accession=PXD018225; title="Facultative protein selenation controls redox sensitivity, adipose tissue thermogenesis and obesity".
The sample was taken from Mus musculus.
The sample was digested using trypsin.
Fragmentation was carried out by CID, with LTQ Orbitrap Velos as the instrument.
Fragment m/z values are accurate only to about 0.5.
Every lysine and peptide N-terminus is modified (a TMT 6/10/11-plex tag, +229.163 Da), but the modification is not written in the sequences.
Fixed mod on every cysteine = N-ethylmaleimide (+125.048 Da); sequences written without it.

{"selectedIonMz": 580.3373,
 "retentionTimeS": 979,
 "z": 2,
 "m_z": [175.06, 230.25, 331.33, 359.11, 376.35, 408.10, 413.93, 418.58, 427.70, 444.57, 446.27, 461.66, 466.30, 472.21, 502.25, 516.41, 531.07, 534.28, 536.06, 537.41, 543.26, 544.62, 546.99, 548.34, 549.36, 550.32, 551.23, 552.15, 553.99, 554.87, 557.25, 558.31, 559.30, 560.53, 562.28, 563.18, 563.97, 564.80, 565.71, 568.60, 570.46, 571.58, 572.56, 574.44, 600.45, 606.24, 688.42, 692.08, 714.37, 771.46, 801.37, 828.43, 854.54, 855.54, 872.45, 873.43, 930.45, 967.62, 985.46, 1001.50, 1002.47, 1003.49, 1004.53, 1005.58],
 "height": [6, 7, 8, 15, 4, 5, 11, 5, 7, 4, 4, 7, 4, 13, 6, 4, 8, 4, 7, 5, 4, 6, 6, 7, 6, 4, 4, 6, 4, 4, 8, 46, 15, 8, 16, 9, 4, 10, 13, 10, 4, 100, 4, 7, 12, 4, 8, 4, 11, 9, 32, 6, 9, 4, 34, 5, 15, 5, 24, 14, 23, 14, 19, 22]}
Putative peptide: EIQNGTLR
Est. probability: 0.99
Mass error: +3.5 ppm; Matched intensity: 42%; Bonds covered: 7 of 7; Protein: Kinectin (Ktn1, Q61595); Protein positions: 66-73; Residues whose order the peaks leave open: none
Fragment matches: y1 (175.06), a1 (331.33), b1 (359.11), y4 (446.27), b2 (472.21), y5-NH3 (543.26), parent-H2O^2 (571.58), b3 (600.45), y6 (688.42), b4 (714.37), b5 (771.46), y7 (801.37), b6-H2O (854.54), b6 (872.45), b6+i (873.43), b7-H2O (967.62), b7 (985.46)